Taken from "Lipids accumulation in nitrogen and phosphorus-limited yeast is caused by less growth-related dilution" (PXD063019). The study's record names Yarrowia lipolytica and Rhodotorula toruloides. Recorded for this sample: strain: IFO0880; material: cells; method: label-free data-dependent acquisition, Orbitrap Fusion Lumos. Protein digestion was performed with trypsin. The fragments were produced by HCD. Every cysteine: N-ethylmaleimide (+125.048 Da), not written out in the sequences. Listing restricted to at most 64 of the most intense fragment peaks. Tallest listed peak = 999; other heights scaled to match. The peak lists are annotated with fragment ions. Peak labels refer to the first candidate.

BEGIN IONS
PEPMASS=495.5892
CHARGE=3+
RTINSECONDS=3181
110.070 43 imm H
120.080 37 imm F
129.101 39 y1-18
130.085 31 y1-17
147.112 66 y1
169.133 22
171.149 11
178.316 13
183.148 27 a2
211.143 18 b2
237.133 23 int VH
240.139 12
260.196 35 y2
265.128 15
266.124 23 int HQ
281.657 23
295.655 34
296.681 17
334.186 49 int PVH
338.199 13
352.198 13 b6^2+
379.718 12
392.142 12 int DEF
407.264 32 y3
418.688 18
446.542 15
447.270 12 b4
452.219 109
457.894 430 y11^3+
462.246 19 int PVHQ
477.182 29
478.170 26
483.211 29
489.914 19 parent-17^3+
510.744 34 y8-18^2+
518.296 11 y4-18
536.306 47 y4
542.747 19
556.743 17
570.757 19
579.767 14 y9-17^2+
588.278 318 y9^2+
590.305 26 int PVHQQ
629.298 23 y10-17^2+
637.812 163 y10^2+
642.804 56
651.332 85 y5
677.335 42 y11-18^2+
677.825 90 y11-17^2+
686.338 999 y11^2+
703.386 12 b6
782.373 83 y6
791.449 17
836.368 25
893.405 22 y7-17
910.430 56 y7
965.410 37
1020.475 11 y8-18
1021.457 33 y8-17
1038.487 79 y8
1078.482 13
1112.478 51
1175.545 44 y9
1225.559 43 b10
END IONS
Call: LPVHQQMDEFLK (prob. 99%)
Formula: C67H105N17O19S
Theoretical neutral mass: 1483.7493 Da
Bonds covered: 11 of 11
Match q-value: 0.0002
Precursor neutral mass: 1483.746 Da
Residues the ladder does not order: none